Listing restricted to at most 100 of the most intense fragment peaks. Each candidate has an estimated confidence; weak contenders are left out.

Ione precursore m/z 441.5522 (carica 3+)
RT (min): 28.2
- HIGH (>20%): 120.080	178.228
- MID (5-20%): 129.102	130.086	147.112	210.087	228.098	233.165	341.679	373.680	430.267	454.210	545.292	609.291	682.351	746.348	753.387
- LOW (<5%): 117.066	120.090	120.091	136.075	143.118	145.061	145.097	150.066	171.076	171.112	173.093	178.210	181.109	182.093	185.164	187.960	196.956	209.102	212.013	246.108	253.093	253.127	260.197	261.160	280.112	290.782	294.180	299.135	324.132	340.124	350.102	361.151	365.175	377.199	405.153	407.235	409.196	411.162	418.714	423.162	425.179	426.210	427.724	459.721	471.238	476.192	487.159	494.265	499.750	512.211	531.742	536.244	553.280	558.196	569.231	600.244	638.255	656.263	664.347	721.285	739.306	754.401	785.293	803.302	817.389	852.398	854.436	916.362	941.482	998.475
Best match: FLGSTAHDSM(+15.99)LK
Probability: 0.99
Formula: C57H91N15O19S
Bonds covered: 9 of 11
Precursor neutral mass: 1321.635 Da
Residues whose order the peaks leave open: F1-L2, G3-S4
Labelled peaks:
120.080	F immonium
233.165	a2
682.351	y6-CH4SO
147.112	y1
545.292	y5-CH4SO
129.102	y1-H2O
228.098	int GST-H2O
130.086	y1-NH3
753.387	y7-CH4SO
609.291	y5
746.348	y6
373.680	y6++
430.267	y4-CH4SO
341.679	y6-CH4SO++
253.093	int HD
260.197	y2
494.265	y4
854.436	y8-CH4SO
499.750	y10-CH4SO++
171.112	int LG
817.389	y7
409.196	y7++
487.159	int HDSM(+15.99)
459.721	y8++
377.199	y7-CH4SO++
145.061	int GS
209.102	int AH
324.132	int AHD
427.724	y8-CH4SO++
340.124	int HDS
350.102	int DSM(+15.99)
145.097	int TA-CO
531.742	y10++
143.118	int LG-CO
261.160	b2
407.235	y3
181.109	int AH-CO
246.108	int GST
425.179	int TAHD
411.162	int AHDS
117.066	int GS-CO
173.093	int TA

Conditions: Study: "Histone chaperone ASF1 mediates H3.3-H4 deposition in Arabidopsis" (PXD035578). The material is from Arabidopsis thaliana. The sample: strain: Col-0; method: IP-MS, 140 min gradient, Orbitrap. Proteins were proteolysed with trypsin. Peptide fragmentation: HCD.